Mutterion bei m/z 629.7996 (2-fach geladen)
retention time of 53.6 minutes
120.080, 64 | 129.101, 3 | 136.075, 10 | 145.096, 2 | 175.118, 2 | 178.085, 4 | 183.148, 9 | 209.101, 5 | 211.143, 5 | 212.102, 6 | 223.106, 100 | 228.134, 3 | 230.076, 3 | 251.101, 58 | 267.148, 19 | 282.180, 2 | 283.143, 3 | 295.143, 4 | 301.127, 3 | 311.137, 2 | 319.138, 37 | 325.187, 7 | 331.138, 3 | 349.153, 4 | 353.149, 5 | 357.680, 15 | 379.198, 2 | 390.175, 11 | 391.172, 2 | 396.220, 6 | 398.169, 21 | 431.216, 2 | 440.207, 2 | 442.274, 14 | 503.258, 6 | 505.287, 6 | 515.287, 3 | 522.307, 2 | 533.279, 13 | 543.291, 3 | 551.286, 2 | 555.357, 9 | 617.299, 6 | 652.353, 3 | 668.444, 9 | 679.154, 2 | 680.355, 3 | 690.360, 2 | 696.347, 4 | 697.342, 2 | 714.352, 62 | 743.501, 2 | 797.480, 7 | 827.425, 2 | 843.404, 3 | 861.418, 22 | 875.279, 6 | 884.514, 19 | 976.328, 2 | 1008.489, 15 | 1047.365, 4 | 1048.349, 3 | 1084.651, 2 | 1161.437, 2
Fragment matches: 319.138 -> y2; 390.175 -> y3; 503.258 -> y4; 617.299 -> y5; 714.352 -> y6; 357.680 -> y6++; 861.418 -> y7; 431.216 -> y7++; 1008.489 -> y8; 251.101 -> b2; 398.169 -> b3; 301.127 -> y2-H2O; 223.106 -> a2; 209.101 -> internal AH; 212.102 -> internal PN; 228.134 -> internal NL; 267.148 -> internal FF-CO; 283.143 -> internal YF-CO; 295.143 -> internal FF; 311.137 -> internal YF; 325.187 -> internal PNL; 396.220 -> internal PNLA; 533.279 -> internal PNLAH; 120.080 -> F immonium; 136.075 -> Y immonium
Ranked matches:
#1 SYFFPNLAHY: secure
Modified residues: none; Monoisotopic mass: 1257.5819 Da; Intensity explained: 76%; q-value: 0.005; From protein: Guanyl-specific ribonuclease pgl-1 (pgl-1, Q9TZQ3); Protein positions: 16-25; Taxon: Caenorhabditis elegans; Observed mass: 1257.585 Da

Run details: The sample was sourced from Caenorhabditis elegans. Digestion enzyme: trypsin. The instrument was Orbitrap Exploris 480, and the fragmentation method was HCD.